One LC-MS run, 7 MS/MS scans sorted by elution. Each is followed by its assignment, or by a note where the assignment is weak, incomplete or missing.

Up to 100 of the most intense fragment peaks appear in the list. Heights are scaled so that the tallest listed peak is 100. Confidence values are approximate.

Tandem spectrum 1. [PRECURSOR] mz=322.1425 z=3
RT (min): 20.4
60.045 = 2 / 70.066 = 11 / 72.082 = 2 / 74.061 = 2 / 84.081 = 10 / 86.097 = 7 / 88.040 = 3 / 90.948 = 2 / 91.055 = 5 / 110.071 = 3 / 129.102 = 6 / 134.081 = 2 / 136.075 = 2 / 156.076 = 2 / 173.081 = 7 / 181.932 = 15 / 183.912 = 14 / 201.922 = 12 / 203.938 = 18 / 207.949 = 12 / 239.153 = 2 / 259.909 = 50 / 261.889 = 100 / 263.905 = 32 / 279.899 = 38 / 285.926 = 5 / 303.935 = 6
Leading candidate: none found

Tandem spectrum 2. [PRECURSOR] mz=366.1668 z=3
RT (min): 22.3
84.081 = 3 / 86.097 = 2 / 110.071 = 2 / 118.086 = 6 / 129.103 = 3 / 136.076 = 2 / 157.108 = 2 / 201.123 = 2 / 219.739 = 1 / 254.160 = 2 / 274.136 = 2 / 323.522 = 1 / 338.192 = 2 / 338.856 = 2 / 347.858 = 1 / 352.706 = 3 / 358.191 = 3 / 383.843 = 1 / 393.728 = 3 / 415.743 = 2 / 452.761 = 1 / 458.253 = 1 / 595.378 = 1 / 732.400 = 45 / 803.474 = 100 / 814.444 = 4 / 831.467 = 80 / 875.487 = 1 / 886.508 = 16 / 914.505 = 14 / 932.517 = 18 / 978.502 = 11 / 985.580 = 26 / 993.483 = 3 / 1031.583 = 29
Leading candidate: not identified

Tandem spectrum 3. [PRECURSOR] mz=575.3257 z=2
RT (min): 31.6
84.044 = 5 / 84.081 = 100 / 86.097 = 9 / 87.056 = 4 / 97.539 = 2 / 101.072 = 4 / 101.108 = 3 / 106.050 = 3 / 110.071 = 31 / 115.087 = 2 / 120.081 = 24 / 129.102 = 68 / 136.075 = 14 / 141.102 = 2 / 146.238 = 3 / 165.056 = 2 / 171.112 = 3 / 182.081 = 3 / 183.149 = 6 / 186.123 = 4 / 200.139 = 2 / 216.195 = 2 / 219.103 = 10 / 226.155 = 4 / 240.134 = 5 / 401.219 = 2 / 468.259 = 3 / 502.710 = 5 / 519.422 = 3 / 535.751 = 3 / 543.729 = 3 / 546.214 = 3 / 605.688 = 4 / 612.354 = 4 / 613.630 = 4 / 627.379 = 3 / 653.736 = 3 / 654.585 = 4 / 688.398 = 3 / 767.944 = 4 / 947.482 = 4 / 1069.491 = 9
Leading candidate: none found

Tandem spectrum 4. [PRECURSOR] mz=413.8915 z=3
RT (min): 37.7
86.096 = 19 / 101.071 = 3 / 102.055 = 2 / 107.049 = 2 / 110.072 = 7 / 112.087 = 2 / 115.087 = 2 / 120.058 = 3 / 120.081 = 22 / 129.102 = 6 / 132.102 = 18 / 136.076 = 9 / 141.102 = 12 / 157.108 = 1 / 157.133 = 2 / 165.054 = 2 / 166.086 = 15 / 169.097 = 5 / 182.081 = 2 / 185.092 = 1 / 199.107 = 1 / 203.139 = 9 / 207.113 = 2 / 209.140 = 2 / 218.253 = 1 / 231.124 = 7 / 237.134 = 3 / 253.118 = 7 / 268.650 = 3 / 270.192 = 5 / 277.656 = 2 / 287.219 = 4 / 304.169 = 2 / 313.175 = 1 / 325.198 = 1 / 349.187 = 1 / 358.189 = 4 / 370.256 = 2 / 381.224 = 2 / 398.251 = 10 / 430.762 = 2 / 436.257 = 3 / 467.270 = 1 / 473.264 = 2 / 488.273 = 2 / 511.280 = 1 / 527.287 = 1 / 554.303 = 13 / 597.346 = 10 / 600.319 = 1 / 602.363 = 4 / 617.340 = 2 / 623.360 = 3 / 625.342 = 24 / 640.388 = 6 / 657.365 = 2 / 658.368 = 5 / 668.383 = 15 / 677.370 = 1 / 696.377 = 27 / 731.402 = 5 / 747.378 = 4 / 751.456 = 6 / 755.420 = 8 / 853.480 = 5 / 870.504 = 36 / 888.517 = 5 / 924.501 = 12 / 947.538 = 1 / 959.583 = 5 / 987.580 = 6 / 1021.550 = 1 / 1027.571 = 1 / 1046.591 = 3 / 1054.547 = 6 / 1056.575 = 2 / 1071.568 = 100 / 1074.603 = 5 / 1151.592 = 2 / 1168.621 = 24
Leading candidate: APPARPRPGSSF
Reliability: 0.90
Mods: none
Identified fragments:
- 112.087: R-NH3 immonium
- 120.081: F immonium
- 141.102: a_2
- 166.086: y_1
- 169.097: b_2
- 253.118: y_2
- 325.198: PAR internal
- 527.287: y_10-H2O 2+
- 747.378: y_7
- 1054.547: y_10-NH3
- 1056.575: b_11-H2O
- 1071.568: y_10
- 1151.592: y_11-NH3
- 1168.621: y_11

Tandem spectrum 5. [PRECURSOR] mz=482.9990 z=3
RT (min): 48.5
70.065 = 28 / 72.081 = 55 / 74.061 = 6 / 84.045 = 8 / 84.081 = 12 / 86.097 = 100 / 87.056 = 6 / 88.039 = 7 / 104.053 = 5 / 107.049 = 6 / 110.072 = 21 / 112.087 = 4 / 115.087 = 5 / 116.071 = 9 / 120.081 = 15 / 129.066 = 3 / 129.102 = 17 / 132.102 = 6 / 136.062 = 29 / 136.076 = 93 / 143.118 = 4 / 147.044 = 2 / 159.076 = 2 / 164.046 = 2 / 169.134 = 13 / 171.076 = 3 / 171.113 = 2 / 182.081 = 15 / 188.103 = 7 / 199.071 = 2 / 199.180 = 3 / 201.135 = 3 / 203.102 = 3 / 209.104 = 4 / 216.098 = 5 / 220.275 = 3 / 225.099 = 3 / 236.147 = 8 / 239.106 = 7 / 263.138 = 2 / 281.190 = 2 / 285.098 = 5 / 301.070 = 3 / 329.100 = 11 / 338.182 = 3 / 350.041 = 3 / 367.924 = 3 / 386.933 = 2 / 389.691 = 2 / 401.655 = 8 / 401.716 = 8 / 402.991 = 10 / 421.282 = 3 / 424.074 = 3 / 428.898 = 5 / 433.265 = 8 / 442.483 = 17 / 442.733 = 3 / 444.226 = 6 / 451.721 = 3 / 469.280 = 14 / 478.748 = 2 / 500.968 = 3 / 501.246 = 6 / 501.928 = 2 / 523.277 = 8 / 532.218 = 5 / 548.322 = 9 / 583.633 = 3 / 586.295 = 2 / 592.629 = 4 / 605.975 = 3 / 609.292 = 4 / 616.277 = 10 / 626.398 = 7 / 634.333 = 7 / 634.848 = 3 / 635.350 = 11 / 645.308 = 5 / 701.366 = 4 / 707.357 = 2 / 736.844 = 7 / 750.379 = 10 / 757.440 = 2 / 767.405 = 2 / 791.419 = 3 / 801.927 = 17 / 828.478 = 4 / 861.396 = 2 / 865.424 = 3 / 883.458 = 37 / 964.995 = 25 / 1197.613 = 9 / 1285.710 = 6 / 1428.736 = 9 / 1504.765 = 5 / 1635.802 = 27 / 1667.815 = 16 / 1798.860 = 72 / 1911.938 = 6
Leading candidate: no reliable match

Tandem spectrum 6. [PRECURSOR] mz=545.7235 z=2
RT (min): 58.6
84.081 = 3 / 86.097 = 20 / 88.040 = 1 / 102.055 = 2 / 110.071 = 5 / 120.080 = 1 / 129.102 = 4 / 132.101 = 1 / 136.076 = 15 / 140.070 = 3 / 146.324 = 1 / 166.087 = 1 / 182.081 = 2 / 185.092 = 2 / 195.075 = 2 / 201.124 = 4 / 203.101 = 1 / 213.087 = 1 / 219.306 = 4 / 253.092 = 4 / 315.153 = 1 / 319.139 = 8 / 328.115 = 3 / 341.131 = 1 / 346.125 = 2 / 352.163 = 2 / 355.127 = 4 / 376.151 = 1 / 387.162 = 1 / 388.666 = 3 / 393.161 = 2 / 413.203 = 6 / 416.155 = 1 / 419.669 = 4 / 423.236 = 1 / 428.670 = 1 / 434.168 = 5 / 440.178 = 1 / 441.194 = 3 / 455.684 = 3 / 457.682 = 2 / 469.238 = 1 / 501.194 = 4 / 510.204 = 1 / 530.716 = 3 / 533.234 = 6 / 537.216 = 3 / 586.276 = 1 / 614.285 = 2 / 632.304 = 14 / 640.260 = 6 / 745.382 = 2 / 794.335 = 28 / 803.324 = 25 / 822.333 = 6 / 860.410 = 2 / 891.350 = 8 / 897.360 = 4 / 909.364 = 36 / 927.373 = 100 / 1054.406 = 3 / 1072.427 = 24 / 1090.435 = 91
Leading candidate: unassigned

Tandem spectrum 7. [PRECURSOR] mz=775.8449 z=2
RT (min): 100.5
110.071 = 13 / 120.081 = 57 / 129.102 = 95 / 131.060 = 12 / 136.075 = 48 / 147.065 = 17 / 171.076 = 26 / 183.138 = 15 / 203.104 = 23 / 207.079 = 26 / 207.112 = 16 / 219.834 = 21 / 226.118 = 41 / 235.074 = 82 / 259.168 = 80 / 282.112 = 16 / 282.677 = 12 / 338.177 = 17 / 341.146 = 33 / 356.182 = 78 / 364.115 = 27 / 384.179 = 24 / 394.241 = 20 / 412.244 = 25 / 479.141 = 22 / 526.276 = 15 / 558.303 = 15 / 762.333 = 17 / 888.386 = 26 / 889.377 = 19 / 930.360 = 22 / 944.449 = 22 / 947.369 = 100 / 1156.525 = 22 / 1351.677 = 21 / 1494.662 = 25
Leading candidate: unidentified

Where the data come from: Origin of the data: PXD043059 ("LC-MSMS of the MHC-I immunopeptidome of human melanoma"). Species of origin: Homo sapiens. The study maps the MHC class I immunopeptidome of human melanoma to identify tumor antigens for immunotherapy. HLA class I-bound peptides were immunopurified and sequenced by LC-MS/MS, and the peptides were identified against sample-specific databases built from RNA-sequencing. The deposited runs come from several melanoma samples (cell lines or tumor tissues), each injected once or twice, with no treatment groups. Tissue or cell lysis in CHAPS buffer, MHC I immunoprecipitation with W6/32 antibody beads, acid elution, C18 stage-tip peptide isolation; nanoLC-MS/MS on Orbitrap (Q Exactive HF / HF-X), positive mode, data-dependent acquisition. Conditions of this sample: extract: MHC class I immunoprecipitated peptides. The spectra come from peptides that were not subjected to protease digestion.